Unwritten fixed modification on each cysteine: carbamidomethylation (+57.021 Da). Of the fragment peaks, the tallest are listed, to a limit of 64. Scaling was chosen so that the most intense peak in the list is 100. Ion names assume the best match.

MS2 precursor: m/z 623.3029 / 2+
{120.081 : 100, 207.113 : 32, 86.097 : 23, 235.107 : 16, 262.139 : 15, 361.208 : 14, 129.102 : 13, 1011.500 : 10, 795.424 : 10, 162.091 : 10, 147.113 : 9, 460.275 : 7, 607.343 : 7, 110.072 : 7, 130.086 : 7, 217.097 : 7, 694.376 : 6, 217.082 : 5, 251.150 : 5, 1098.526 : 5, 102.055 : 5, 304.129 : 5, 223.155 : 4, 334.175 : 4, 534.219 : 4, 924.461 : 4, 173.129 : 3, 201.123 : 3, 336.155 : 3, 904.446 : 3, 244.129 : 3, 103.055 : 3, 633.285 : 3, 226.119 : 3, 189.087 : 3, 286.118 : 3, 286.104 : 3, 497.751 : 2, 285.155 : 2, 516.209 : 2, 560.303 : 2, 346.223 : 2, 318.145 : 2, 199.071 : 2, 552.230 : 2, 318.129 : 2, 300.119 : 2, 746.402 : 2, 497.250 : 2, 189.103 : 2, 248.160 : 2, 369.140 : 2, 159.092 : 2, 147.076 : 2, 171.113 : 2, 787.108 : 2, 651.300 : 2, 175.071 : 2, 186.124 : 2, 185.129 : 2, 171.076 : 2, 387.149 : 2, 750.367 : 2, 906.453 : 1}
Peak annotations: 102.055 (imm. E), 120.081 (imm. F), 129.102 (y1-H2O), 130.086 (y1-NH3), 147.076 (internal-SS-CO), 147.113 (y1), 171.076 (internal-TS-H2O), 175.071 (internal-SS), 189.087 (internal-TS), 199.071 (internal-SE-H2O), 207.113 (a2), 217.082 (internal-SE), 217.097 (b2-H2O), 235.107 (b2), 244.129 (y2-H2O), 262.139 (y2), 300.119 (internal-SET-H2O), 304.129 (b3-H2O), 318.129 (internal-SET), 318.145 (internal-TSF-H2O), 334.175 (internal-SFV), 336.155 (internal-TSF), 361.208 (y3), 460.275 (y4), 497.250 (y9-H2O^2), 534.219 (b5-H2O), 552.230 (b5), 607.343 (y5), 694.376 (y6), 795.424 (y7), 906.453 (y8-H2O), 924.461 (y8), 1011.500 (y9), 1098.526 (y10)
Sequence: FSSETSFVVDK (very high)
Mods: none | Chemical formula: C56H84N12O20 | Theoretical neutral mass: 1244.5925 Da | Precursor error: -1.0 ppm | Share of listed intensity explained: 75% | Protein's organism: Dicentrarchus labrax | Neutral mass: 1244.591 Da | Residues whose order the peaks leave open: none

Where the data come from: The sample was sourced from Dicentrarchus labrax. The proteins were cleaved with trypsin. Source instrument: Q Exactive.